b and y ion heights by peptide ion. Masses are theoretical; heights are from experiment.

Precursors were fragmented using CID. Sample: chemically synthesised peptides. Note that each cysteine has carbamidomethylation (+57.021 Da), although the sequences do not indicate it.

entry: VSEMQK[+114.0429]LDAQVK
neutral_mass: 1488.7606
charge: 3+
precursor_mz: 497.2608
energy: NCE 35
x: [187.108, 246.181, 316.150, 337.198, 374.240, 409.197, 445.277, 447.191, 458.267, 465.739, 522.296, 523.253, 558.771, 560.304, 575.249, 587.816, 622.801, 652.337, 672.335, 673.388, 695.853, 817.387]
h: [9, 1, 3, 2, 3, 7, 15, 6, 24, 10, 7, 8, 3, 49, 11, 17, 3, 49, 3, 21, 100, 4]
ion: ["b2", "y2", "b3", "y6 2+", "y3", "b6 2+", "y4", "b4", "y7 2+", "b7 2+", "y8 2+", "b8 2+", "b9 2+", "y5", "b5", "y9 2+", "b10 2+", "y10 2+", "b11 2+", "y6", "y11 2+", "b6"]

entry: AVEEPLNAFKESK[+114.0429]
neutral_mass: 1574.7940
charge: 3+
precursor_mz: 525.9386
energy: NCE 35
x: [171.113, 300.155, 429.198, 469.241, 574.309, 605.325, 638.830, 639.335, 703.352, 752.394, 753.378]
h: [5, 1, 2, 4, 11, 1, 6, 5, 100, 2, 1]
ion: ["b2", "b3", "b4", "y7 2+", "y9 2+", "y4", "y10 2+", "b6", "y11 2+", "y5", "b7"]

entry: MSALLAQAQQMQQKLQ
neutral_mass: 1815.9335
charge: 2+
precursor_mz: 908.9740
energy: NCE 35
x: [260.160, 290.117, 388.255, 403.201, 516.285, 587.322, 644.373, 707.877, 715.381, 764.419, 775.413, 779.397, 786.418, 799.938, 835.939, 843.454, 914.476, 1031.530, 1042.535, 1102.567, 1173.575, 1230.626, 1301.634, 1414.747, 1429.693, 1557.788, 1670.872]
h: [2, 2, 14, 5, 25, 16, 22, 3, 30, 4, 21, 92, 18, 2, 100, 18, 10, 14, 35, 19, 25, 14, 35, 5, 31, 11, 4]
ion: ["y2", "b3", "y3", "b4", "b5", "b6", "y5", "y12 2+", "b7", "y13 2+", "y6", "b14 2+", "b8", "y14 2+", "b15 2+", "y15 2+", "b9", "y8", "b10", "y9", "b11", "y10", "b12", "y12", "b13", "b14", "b15"]

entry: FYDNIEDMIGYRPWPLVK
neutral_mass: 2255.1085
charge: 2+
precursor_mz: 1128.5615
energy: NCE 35
x: [426.166, 456.318, 540.209, 642.397, 653.293, 680.384, 737.897, 739.450, 782.336, 802.419, 807.867, 858.961, 895.551, 897.362, 900.906, 915.982, 949.433, 973.496, 1005.975, 1028.403, 1055.509, 1058.615, 1115.636, 1141.487, 1198.509, 1228.720, 1359.761, 1361.572, 1474.787, 1517.673, 1603.830, 1614.726, 1716.914, 1800.805, 1830.957, 1945.984]
h: [4, 23, 7, 2, 16, 7, 5, 29, 5, 6, 1, 6, 39, 17, 3, 95, 7, 34, 6, 12, 21, 18, 100, 5, 4, 40, 79, 7, 36, 51, 45, 2, 6, 44, 3, 3]
ion: ["b3", "y4", "b4", "y5", "b5", "y11 2+", "y12 2+", "y6", "b6", "y13 2+", "b13 2+", "y14 2+", "y7", "b7", "b14 2+", "y15 2+", "b15 2+", "y16 2+", "b16 2+", "b8", "b17 2+", "y8", "y9", "b9", "b10", "y10", "y11", "b11", "y12", "b12", "y13", "b13", "y14", "b14", "y15", "y16"]

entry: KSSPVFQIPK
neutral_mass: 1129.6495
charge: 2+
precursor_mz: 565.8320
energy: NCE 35
x: [216.134, 244.166, 303.166, 357.250, 387.711, 400.219, 414.753, 444.253, 458.269, 485.308, 492.779, 499.287, 501.785, 632.377, 646.356, 731.445, 774.414, 828.498, 887.499, 915.530, 984.551, 1002.562]
h: [9, 72, 5, 8, 3, 3, 13, 3, 7, 8, 4, 7, 16, 12, 5, 5, 12, 64, 79, 42, 9, 100]
ion: ["b2", "y2", "b3", "y3", "b7 2+", "b4", "y7 2+", "b8 2+", "y8 2+", "y4", "b9 2+", "b5", "y9 2+", "y5", "b6", "y6", "b7", "y7", "b8", "y8", "b9", "y9"]

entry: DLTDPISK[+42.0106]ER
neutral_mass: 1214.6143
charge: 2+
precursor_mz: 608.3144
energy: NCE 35
x: [229.118, 304.162, 330.166, 386.222, 443.735, 445.193, 474.267, 494.259, 542.246, 550.801, 561.299, 655.330, 674.383, 742.362, 771.436, 886.463, 912.467, 987.511, 1041.510]
h: [19, 8, 14, 27, 7, 30, 8, 50, 4, 3, 24, 14, 5, 5, 100, 42, 8, 31, 6]
ion: ["b2", "y2", "b3", "y6 2+", "y7 2+", "b4", "y3", "y8 2+", "b5", "y9 2+", "y4", "b6", "y5", "b7", "y6", "y7", "b8", "y8", "b9"]

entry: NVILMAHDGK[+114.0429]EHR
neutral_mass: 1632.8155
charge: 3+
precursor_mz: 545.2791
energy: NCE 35
x: [214.119, 312.178, 327.203, 370.694, 440.287, 441.220, 496.736, 532.255, 571.327, 597.775, 654.317, 661.830, 710.859, 740.380, 760.394, 894.450]
h: [9, 1, 7, 5, 2, 1, 2, 8, 1, 12, 31, 1, 100, 1, 2, 1]
ion: ["b2", "y2", "b3", "y5 2+", "b4", "y3", "y7 2+", "y8 2+", "b5", "y9 2+", "y10 2+", "b11 2+", "y11 2+", "y5", "y12 2+", "b8"]